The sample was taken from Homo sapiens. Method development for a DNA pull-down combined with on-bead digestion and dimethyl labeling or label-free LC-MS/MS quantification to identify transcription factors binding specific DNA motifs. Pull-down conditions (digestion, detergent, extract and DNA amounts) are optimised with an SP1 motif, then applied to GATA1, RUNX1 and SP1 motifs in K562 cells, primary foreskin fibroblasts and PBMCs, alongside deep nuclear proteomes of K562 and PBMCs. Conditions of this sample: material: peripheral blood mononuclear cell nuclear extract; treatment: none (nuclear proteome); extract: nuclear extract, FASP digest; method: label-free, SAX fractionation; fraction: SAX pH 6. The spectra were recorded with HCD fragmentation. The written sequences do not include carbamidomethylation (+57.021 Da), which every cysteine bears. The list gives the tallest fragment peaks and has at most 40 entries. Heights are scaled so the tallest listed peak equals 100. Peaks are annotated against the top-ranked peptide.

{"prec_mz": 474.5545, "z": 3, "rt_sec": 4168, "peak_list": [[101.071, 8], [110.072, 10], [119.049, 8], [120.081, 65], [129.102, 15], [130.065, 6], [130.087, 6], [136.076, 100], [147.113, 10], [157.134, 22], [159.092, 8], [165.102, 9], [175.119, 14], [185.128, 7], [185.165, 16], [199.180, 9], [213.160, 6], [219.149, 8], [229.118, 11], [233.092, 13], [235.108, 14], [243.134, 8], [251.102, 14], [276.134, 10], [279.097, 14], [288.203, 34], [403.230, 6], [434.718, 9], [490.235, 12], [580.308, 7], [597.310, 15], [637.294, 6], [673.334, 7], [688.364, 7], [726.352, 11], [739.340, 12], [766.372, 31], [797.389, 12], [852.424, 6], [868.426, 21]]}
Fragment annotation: 101.071 [Q immonium], 110.072 [H immonium], 120.081 [F immonium], 136.076 [Y immonium], 175.119 [y1], 229.118 [internal DL], 251.102 [a2], 276.134 [internal FQ], 279.097 [b2], 288.203 [y2], 403.230 [y3], 434.718 [y8 2+], 490.235 [y9-NH3 2+], 597.310 [y5], 726.352 [y6], 797.389 [y7], 868.426 [y8]
Peptide call: YDFQAAEGHDLR, confident
Modifications: none; Monoisotopic mass: 1420.6371 Da; Precursor error: +3.2 ppm; Matched intensity: 60%; Protein match: Tyrosine-protein kinase Tec (TEC, P42680); Order not fixed by the main ion series: Y1-D2, F3-Q4, G8-H9